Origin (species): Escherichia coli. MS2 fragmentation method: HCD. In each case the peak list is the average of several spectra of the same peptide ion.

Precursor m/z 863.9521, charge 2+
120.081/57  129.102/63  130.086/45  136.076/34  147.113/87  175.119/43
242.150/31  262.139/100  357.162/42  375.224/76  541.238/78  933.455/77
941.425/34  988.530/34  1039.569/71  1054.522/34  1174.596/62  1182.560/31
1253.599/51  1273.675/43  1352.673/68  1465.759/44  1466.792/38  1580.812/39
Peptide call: Q[Gln->pyro-Glu]RASDELASIQAVIDK
ID confidence: very strong
Lower-ranked matches: -
Modified residues: cyclisation to pyroglutamate on Q1 | Chemical formula: C73H123N21O27 | Calculated mass: 1725.8897 Da | Share of listed intensity explained: 61% | Protein's organism: Escherichia coli | Order taken from the database: Q1-D5, E6-S9
What each peak is:
129.102	y1-H2O+
130.086	y1-NH3+
147.113	y1+
242.150	IQ internal
262.139	y2+
375.224	y3+
541.238	b5+
941.425	b9+
1054.522	b10+
1182.560	b11+
1253.599	b12+
1352.673	b13+
1465.759	b14+
1580.812	b15+